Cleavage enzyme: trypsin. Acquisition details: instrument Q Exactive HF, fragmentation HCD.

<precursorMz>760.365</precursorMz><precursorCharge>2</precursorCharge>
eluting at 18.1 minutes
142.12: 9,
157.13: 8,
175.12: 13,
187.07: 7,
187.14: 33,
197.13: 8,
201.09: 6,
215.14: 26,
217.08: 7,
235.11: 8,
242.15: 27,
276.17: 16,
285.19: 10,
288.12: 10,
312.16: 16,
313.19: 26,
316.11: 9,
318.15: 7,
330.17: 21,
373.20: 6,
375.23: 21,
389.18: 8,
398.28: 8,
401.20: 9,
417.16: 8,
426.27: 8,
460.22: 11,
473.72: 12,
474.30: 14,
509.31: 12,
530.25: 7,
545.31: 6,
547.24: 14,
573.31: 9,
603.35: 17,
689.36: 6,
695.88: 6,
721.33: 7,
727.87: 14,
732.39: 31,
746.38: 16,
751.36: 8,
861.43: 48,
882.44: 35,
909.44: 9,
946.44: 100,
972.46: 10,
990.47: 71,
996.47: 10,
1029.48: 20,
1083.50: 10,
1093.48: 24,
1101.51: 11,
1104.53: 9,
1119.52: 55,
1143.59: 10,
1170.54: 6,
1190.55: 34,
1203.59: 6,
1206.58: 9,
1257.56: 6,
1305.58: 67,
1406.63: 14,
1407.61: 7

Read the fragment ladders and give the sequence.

Neutral precursor mass: 1518.715 Da, from m/z 760.365 at charge 2+.

From a start of water plus a proton (19.018), the y ions read from the C-terminal end:
y1 175.12: +156.10 = R
y2 276.17: +101.05 = T
y3 375.23: +99.06 = V
y4 474.30: +99.07 = V
y5 603.35: +129.05 = E
y6 732.39: +129.04 = E
y7 861.43: +129.04 = E
y8 990.47: +129.04 = E
y9 1119.52: +129.05 = E
y10 1190.55: +71.03 = A
y11 1305.58: +115.03 = D
y12 1406.63: +101.05 = T
Interval from the last y ion to the full peptide (MH+): 113.09 = L/I

Take a proton (1.007) as the start and read the b series from the N-terminus:
b2 215.14: +214.13 = a gap, perhaps L/I + T
b3 330.17: +115.03 = D
b4 401.20: +71.03 = A
b5 530.25: +129.05 = E

Peptide matched to the spectrum: LTDAEEEEEVVTR, computed mass 1518.705 Da. These steps cannot tell L from I.

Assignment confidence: 0.90
Peak identities: 175.12: y1; 187.07: int. DA; 187.14: a2; 197.13: b2-18; 201.09: int. AE; 215.14: b2; 217.08: int. TD; 276.17: y2; 288.12: int. TDA; 312.16: b3-18; 316.11: int. DAE; 330.17: b3; 375.23: y3; 401.20: b4; 417.16: int. TDAE; 474.30: y4; 530.25: b5; 603.35: y5; 732.39: y6; 751.36: prec-18^2; 861.43: y7; 972.46: y8-18; 990.47: y8; 1101.51: y9-18; 1119.52: y9; 1190.55: y10; 1305.58: y11; 1406.63: y12